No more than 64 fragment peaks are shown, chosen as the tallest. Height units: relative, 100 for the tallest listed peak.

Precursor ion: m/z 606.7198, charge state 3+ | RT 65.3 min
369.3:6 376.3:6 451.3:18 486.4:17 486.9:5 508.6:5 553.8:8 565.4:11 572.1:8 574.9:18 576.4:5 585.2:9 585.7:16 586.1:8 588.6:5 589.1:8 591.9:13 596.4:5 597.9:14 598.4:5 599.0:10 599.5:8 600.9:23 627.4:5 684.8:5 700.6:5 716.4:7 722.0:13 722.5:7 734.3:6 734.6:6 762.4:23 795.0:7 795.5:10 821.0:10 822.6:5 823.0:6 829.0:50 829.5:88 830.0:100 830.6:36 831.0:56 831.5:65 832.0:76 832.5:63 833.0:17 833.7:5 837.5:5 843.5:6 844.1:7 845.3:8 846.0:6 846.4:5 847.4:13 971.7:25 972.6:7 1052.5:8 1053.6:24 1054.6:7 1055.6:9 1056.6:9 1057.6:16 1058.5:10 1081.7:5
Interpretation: (tmtpro)-ASLGTLPLGK(tmtpro)PR - very likely, 95%
Modified residues: a TMTpro tag on the N-terminus and a TMTpro tag on K10
Formula: C70[13C]14H146N18[15N]4O21
Theoretical neutral mass: 1817.1384 Da
Cleavages seen: 6 of 11
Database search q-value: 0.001
Taxon: Homo sapiens
Peak identities: 376.3 = b1 | 486.4 = y6^2+ | 576.4 = b3 | 600.9 = parent-18^3+ | 716.4 = b5-18 | 722.0 = y11^2+ | 734.3 = b5 | 822.6 = b11^2+ | 847.4 = b6 | 971.7 = y6 | 972.6 = y6 13C | 1057.6 = b8 | 1058.5 = b8 13C

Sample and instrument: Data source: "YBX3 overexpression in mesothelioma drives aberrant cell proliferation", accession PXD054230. The sample analysed here came from Homo sapiens. Conditions of this sample: material: cultured cells; mixed conditions: mesothelioma patient-derived cell lines 7T, 8T, 13T and healthy primary control cells. Digestion was done with trypsin. Note that the data were acquired on Orbitrap Fusion Lumos with CID fragmentation. Fragments were measured at unit resolution, so match them within 0.5 m/z.